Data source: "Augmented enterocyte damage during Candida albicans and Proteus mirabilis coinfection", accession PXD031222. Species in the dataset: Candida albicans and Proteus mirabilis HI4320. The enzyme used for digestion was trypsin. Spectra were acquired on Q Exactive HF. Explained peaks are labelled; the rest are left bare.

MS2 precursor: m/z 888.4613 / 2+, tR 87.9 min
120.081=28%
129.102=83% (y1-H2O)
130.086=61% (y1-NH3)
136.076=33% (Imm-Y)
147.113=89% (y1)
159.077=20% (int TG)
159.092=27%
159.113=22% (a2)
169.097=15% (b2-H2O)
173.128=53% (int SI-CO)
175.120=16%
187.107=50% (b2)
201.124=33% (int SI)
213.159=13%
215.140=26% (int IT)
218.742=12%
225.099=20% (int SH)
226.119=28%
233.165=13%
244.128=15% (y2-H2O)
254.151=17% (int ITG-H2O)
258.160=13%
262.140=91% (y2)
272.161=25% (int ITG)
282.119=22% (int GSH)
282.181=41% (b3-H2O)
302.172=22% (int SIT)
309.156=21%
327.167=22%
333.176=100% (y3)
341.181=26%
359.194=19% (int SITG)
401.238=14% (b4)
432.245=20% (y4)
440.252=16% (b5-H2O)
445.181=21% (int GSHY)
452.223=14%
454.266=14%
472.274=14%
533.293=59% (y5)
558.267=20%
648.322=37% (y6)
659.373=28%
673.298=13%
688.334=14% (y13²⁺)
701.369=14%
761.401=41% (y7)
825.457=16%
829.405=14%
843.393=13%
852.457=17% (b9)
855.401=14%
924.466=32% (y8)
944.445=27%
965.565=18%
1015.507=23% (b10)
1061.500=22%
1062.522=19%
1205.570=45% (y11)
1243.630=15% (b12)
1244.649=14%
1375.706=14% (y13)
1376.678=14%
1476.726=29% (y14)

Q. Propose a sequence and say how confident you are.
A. VSITGLGSHYIDTVADK, probability 0.99

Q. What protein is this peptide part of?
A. Putative glucose-6-phosphate 1-epimerase (PMI1505, B4EXT8, Proteus mirabilis), residues 172 to 188.

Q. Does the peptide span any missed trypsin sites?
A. Missed cleavages: none.